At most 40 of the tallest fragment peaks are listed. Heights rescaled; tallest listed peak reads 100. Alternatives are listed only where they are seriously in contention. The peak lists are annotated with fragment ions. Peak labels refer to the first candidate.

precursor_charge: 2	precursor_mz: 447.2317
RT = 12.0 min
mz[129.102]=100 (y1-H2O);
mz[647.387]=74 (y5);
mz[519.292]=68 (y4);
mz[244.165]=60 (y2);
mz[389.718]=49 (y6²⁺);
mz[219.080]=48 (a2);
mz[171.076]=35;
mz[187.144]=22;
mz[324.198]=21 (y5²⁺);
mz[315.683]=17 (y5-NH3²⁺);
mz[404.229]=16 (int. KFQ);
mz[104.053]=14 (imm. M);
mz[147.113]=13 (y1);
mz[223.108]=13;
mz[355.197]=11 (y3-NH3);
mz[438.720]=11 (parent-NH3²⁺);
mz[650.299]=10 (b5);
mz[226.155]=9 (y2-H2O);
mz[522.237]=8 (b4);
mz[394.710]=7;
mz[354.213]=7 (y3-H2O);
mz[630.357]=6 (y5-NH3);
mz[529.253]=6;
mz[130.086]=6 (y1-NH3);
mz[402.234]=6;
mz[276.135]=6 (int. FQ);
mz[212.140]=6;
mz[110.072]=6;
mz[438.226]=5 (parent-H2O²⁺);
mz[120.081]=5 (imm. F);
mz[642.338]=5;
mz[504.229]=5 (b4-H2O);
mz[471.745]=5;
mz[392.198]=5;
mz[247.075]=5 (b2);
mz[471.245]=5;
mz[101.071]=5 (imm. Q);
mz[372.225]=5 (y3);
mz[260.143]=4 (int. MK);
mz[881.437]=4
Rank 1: DMKFQPK (0.99)
Precursor mass error: +1.3 ppm
Share of listed intensity explained: 82%
Bonds covered: 6 of 6
Order not fixed by the main ion series: none

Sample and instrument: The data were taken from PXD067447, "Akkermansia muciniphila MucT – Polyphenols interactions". Species: Akkermansia muciniphila ATCC BAA-835. Recorded for this sample: strain: MucT (ATCC BAA-835); material: cells; medium: basal medium; treatment: vehicle control; time: 12 h. For digestion, trypsin was used. Spectra were acquired by HCD fragmentation; the instrument was Orbitrap Exploris 480.